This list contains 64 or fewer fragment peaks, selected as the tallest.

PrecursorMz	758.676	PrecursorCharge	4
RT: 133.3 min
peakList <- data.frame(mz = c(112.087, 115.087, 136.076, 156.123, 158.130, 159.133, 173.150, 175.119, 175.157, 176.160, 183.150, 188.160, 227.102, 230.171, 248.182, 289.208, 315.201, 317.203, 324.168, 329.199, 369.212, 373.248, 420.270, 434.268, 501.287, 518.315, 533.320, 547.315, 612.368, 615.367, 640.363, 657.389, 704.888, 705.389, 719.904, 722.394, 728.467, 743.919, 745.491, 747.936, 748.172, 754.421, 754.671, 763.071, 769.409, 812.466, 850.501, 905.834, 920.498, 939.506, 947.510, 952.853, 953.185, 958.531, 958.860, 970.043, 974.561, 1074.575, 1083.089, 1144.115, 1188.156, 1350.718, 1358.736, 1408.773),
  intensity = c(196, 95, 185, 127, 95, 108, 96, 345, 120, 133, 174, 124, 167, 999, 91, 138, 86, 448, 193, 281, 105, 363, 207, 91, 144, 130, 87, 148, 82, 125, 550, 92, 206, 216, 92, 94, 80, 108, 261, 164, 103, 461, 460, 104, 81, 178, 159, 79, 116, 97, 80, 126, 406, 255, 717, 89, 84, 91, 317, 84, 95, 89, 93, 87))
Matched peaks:
m/z 175.119: y1+
m/z 745.491: y4+
m/z 373.248: y4++
m/z 974.561: y6+
m/z 812.466: y9++
m/z 920.498: y11++
m/z 970.043: y12++
m/z 1083.089: y14++
m/z 722.394: y14+++
m/z 1188.156: y16++
m/z 905.834: y19+++
m/z 317.203: b1+
m/z 501.287: b3+
m/z 657.389: b4+
m/z 329.199: b4++
m/z 434.268: b6++
m/z 547.315: b8++
m/z 1408.773: b11+
m/z 704.888: b11++
m/z 769.409: b12++
m/z 1144.115: b16++
m/z 763.071: b16+++
m/z 315.201: y3-NH3++
m/z 728.467: y4-NH3+
m/z 1074.575: y14-NH3++
m/z 640.363: b4-NH3+
m/z 369.212: b5-NH3++
m/z 850.501: b6-NH3+
m/z 289.208: a1+
m/z 754.421: precursor-NH3++++
m/z 227.102: int. PE
m/z 112.087: imm(R-NH3)
m/z 136.076: imm(Y)
m/z 230.171: intact tag
m/z 705.389: b11++ isotope
m/z 754.671: precursor-NH3++++ isotope
Suggested sequence: (tmt)-SPSRPLPEVTDEYK(tmt)NDVK(tmt)NR
Chance of being right: 0.99
Other candidates: none
Mods: a TMT 6/10/11-plex tag on the N-terminus, a TMT 6/10/11-plex tag on K14 and a TMT 6/10/11-plex tag on K18
Molecular formula: C124[13C]12H222N33[15N]3O41
Theoretical neutral mass: 3030.6707 Da
Protein: Lupus La protein homolog (Ssb, P32067)
Species: Mus musculus
Precursor neutral mass: 3030.675 Da

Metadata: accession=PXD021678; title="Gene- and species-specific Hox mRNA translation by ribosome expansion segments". Material from Mus musculus was analysed. The sample: strain: C3H/10T1/2; material: cell lysate; extract: 4xS1m aptamer RNA pulldown, RNase A eluate. The proteins were cleaved with trypsin. Instrument = LTQ Orbitrap Elite; fragmentation = HCD.